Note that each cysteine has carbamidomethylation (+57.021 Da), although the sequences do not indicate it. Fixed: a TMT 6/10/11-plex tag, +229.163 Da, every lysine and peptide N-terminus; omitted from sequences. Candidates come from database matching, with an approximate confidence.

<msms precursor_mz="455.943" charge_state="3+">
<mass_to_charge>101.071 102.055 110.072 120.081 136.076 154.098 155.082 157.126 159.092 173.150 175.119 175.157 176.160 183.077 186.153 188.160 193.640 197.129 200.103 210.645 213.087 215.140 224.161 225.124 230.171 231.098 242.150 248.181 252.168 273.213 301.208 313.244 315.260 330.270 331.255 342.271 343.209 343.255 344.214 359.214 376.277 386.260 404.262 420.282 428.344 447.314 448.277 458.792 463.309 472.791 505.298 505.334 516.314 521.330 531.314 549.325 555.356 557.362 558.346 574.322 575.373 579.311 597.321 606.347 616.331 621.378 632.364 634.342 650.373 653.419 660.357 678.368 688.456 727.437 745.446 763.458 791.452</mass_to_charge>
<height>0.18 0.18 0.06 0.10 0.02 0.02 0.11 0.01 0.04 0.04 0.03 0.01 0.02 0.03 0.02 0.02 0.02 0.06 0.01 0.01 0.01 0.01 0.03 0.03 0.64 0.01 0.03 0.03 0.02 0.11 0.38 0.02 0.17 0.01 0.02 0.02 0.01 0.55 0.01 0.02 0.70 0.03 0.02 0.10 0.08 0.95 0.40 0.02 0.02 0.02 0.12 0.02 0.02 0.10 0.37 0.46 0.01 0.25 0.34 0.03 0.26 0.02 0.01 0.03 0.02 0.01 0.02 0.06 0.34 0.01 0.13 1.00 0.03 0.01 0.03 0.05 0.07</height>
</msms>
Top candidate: AFTELQAK
Probability correct: 99%
Modifications: only the fixed ones; Calculated monoisotopic mass: 1364.8069 Da; Share of listed intensity explained: 78%; Protein: Prefoldin subunit 1 (PFDN1, O60925); Precursor neutral mass: 1364.807 Da
Annotation:
ion	m/z
b4	678.368
y2	447.314
y1	376.277
tag ion	230.171
b3	549.325
b2	448.277
b1	301.208
b3-H2O	531.314
a4	650.373
y3-NH3	558.346
y3	575.373
y3-H2O	557.362
immonium E	102.055
immonium Q	101.071
b4-H2O	660.357
a1	273.213
immonium F	120.081
a3	521.330
a2	420.282
b5	791.452
a5	763.458
internal LQ	242.150
y2²⁺	224.161
y4	688.456
internal TE-H2O	213.087
internal QA	200.103
internal TE	231.098

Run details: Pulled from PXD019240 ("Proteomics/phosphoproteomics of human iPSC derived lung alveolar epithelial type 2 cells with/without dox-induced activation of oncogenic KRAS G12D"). Material from Homo sapiens was analysed. Conditions of this sample: strain: iPSC line with NKX2-1 GFP and SFTPC tdTomato reporters; material: iPSC-derived alveolar epithelial type 2 cells; genotype: doxycycline-inducible KRAS G12D in AAVS1; extract: whole proteome; tmt mix: doxycycline vs vehicle. Protease: trypsin. Recorded on Q Exactive HF-X. Fragments with a clear isotope pattern were recalculated as singly charged ions.